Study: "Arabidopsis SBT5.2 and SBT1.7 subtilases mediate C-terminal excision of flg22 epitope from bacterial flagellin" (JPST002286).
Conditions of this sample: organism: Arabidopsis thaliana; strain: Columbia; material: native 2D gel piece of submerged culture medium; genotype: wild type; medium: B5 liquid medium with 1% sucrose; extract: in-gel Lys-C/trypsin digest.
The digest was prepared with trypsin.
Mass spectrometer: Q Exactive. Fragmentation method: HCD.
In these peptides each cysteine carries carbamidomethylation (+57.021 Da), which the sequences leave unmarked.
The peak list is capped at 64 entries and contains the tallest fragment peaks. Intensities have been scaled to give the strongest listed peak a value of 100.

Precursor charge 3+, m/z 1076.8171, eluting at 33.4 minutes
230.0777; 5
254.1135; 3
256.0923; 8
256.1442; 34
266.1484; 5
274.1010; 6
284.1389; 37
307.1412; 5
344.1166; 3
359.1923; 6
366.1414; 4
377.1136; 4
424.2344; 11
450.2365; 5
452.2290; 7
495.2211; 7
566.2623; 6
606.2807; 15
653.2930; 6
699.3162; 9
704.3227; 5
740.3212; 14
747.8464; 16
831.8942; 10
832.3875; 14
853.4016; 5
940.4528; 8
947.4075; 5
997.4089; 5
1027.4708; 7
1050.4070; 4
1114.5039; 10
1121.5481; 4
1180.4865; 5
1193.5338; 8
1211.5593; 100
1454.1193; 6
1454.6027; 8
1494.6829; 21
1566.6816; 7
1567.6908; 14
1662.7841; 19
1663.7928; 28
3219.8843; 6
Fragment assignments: 230.0777: int(ND); 256.0923: b3-18; 256.1442: int(PW-28); 266.1484: int(PAP); 274.1010: b3; 284.1389: int(PW); 307.1412: y2; 344.1166: int(NDN); 359.1923: int(TGIS); 377.1136: int(TCD); 452.2290: int(PAPW); 495.2211: y4; 566.2623: y5; 606.2807: y12(2+); 653.2930: y6; 699.3162: y13(2+); 704.3227: b7-18; 740.3212: y7; 747.8464: y14(2+); 831.8942: y16(2+); 853.4016: y8; 940.4528: y9; 997.4089: b9; 1027.4708: y10; 1114.5039: y11; 1193.5338: y12-18; 1211.5593: y12; 1494.6829: y14; 1566.6816: b14; 1662.7841: y16; 1663.7928: y16 M+1
Plausible peptides:
* DTGISFTCDLNDNIPAPWPSSSLSSASTCK, probability 0.99
Modified residues: only the fixed ones
Elemental formula: C136H210N36O51S2
Calculated monoisotopic mass: 3227.4387 Da
Mass error: -2.9 ppm
Matched intensity: 83%
Bonds covered: 15 of 29
Stretches of unproven order: D1-G3, I4-D9, L10-I14, P15-A16, S27-T28, C29-K30